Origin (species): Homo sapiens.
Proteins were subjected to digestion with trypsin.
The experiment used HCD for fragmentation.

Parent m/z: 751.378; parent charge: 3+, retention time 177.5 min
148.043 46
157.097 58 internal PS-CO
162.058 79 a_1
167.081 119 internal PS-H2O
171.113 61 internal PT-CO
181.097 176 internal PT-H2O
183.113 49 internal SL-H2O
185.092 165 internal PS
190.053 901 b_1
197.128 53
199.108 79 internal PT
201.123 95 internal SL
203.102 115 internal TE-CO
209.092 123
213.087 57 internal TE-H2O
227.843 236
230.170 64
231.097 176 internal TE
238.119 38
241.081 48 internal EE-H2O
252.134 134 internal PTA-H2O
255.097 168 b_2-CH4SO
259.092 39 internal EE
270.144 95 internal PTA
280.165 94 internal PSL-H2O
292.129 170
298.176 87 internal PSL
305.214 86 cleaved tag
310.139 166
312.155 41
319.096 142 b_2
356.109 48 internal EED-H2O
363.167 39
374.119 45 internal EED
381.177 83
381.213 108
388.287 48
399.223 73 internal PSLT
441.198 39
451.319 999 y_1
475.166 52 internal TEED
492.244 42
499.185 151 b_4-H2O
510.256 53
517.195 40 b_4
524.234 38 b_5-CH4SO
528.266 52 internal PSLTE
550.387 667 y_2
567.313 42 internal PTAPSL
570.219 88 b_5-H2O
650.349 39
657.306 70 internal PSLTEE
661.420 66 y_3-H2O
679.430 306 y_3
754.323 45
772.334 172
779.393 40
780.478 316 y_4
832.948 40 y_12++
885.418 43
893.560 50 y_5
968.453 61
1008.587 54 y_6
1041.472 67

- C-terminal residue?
  It is lysine (K).

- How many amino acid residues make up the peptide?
  17 amino acid residues.

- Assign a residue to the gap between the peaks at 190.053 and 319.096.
  Measured gap 129.043 versus residue mass 129.043: a match to glutamate (E).

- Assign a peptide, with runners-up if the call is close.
  1) (ac)-M(ox)EPTAPSLTEEDLTEVK(tmtpro) (99%)

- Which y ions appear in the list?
  y1, y2, y3, y4, y5, y6 and y12.

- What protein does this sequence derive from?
  B-cell lymphoma/leukemia 10 (BCL10, O95999), residues 1 to 17.

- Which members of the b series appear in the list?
  b1, b2 and b4.